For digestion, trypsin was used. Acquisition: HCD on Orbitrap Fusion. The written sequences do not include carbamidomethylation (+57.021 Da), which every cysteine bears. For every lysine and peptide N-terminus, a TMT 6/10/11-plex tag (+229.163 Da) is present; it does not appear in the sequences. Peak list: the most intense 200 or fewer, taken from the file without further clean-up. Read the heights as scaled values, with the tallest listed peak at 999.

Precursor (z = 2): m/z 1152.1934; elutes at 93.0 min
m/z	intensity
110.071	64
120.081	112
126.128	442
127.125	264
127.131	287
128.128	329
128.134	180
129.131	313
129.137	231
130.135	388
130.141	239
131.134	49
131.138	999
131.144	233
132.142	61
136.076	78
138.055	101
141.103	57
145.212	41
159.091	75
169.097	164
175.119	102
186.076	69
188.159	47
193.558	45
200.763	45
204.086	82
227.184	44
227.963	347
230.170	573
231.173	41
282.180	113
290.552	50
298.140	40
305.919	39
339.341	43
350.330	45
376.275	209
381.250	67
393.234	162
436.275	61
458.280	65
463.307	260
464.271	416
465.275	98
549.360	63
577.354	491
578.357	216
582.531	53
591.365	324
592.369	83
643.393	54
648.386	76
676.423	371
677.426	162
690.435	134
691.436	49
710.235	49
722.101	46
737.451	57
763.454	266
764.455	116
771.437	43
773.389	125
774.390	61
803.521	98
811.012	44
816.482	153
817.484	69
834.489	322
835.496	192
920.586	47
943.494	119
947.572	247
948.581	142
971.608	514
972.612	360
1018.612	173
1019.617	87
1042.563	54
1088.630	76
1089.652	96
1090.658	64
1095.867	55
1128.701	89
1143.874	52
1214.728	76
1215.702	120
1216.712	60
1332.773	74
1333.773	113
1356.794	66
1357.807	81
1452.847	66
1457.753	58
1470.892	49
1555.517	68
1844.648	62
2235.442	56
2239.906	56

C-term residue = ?
Lysine, i.e. K.

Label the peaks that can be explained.
376.28 [y1 +K], 463.31 [y2 +S], 591.37 [y3 +Q], 690.44 [y4 +V], 803.52 [y5 +L], 971.61 [y7 +PA], 1214.73 [y10 +SGV], 643.39 [y11^2+ +A], 1356.79 [y12 +A], 393.23 [b1 +Y], 464.27 [b2 +A], 577.35 [b3 +L], 676.42 [b4 +V], 763.45 [b5 +S], 834.49 [b6 +A], 947.57 [b7 +I], 1018.61 [b8 +A], 1089.65 [b9 +A], 1332.77 [b12 +SGV], 816.48 [b6-H2O], 1215.70 [b11-H2O], 436.28 [a2], 549.36 [a3], 141.10 [int(PA-CO)], 169.10 [int(PA)], 282.18 [int(PAL)], 381.25 [int(VPAL)], 136.08 [imm Y], 230.17 [cleaved tag], 126.13 [tag reporter], 127.13 [tag reporter], 127.13 [tag reporter], 128.13 [tag reporter], 128.13 [tag reporter], 129.13 [tag reporter], 129.14 [tag reporter], 130.14 [tag reporter], 130.14 [tag reporter], 131.13 [tag reporter], 131.14 [tag reporter], 131.14 [tag reporter], 132.14 [tag reporter isotope], 231.17 [cleaved tag isotope], 465.28 [b2 isotope], 578.36 [b3 isotope], 592.37 [y3 isotope], 677.43 [b4 isotope], 691.44 [y4 isotope], 764.46 [b5 isotope], 817.48 [b6-H2O isotope], 835.50 [b6 isotope], 948.58 [b7 isotope], 972.61 [y7 isotope], 1019.62 [b8 isotope], 1090.66 [b9 isotope], 1216.71 [b11-H2O isotope], 1333.77 [b12 isotope], 1357.81 [y12 isotope]

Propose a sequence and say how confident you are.
YALVSAIAASGVPALVQSK 0.99

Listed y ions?
y1, y2, y3, y4, y5, y7, y10, y11 and y12.

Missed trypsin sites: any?
No missed cleavages.

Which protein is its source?
Large ribosomal subunit protein uL4 (RpL4, P09180), residues 125 to 143; it is shared, with other genes numbering 1.

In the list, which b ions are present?
b1, b2, b3, b4, b5, b6, b7, b8, b9 and b12.